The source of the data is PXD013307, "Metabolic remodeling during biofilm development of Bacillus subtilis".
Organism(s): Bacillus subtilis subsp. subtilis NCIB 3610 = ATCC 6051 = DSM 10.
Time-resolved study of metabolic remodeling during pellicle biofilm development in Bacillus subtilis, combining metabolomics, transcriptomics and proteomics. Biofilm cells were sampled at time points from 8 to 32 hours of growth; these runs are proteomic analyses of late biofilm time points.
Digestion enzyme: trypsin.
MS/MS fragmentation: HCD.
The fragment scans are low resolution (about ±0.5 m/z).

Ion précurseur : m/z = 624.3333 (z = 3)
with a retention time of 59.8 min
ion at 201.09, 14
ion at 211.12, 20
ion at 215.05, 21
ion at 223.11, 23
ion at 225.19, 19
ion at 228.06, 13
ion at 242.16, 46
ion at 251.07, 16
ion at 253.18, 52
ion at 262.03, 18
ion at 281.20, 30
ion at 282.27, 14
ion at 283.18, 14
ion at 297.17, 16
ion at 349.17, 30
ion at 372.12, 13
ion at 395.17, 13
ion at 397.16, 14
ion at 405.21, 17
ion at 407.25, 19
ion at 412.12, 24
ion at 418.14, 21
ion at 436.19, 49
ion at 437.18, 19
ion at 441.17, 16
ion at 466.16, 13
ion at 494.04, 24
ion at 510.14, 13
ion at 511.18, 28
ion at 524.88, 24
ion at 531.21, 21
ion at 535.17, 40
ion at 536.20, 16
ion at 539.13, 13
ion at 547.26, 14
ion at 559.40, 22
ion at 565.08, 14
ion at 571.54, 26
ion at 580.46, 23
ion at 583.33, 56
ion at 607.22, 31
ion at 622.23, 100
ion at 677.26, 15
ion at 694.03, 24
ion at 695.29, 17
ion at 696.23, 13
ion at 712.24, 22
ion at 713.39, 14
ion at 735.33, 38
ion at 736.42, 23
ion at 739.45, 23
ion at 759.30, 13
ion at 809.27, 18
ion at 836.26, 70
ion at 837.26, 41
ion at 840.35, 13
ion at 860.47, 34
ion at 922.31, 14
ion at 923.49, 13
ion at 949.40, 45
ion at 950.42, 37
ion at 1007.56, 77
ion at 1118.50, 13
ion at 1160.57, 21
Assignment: YSLNSFPILTLSVSSDK (99%)
Formula: C85H135N19O28
Calculated monoisotopic mass: 1869.9724 Da
Backbone bonds with an ion: 12 of 16
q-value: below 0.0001
From protein: Swarming motility protein SwrC (swrC, O31501)
Species: Bacillus subtilis
Order taken from the database: Y1-S2, L3-S5, D16-K17
Interpreted peaks: y6+ (622.23) | y8+ (836.26) | y4+ (436.19) | y9+ (949.40) | y8+ iso1 (837.26) | y5+ (535.17) | y7+ (735.33) | y3+ (349.17) | y11++ (580.46) | y7+ iso1 (736.42) | a2+ (223.11) | b6+ (712.24) | y4-H2O+ (418.14) | y4+ iso1 (437.18) | y2+ (262.03) | b7+ (809.27) | y5+ iso1 (536.20) | b2+ (251.07) | b5+ (565.08) | b5-H2O+ (547.26) | b8+ (922.31) | b10-H2O+ (1118.50)